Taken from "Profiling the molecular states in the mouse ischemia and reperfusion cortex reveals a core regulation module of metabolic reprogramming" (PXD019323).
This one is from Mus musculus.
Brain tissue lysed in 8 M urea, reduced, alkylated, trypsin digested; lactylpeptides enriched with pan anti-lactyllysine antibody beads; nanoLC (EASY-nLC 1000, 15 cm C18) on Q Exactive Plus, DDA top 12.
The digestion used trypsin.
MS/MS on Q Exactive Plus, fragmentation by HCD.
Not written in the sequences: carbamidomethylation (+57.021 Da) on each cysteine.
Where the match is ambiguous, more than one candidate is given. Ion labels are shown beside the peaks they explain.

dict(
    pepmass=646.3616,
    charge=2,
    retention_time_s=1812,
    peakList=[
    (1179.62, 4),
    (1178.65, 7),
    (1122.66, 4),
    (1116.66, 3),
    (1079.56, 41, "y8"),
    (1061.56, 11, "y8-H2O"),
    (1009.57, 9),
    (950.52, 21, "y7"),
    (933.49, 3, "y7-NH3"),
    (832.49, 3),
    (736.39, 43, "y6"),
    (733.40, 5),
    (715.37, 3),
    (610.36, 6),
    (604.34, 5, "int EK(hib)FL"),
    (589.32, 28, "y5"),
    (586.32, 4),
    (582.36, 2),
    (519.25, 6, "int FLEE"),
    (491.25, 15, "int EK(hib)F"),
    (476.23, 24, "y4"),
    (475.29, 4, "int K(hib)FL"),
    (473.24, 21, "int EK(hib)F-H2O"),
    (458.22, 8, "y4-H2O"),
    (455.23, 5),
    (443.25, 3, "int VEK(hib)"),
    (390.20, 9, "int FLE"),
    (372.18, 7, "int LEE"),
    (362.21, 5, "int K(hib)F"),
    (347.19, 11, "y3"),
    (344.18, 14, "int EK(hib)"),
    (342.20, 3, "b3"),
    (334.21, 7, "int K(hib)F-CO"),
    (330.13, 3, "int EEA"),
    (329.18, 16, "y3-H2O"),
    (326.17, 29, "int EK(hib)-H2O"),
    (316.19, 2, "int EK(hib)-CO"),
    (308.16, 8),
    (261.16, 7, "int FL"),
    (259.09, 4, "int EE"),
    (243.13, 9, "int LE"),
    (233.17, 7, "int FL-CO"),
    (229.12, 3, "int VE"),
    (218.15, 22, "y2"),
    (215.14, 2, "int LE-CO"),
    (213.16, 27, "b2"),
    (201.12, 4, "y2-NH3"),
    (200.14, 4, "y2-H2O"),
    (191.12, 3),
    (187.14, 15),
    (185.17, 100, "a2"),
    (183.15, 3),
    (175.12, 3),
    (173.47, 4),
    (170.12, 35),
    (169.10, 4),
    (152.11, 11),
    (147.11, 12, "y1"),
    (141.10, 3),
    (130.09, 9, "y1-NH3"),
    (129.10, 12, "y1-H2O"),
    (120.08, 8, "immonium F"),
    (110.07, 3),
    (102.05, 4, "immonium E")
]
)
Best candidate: LVEK(hib)FLEEAK (prob. 90%)
Chemical formula: C60H98N12O19 | Calculated monoisotopic mass: 1290.7071 Da | Intensity explained: 80% | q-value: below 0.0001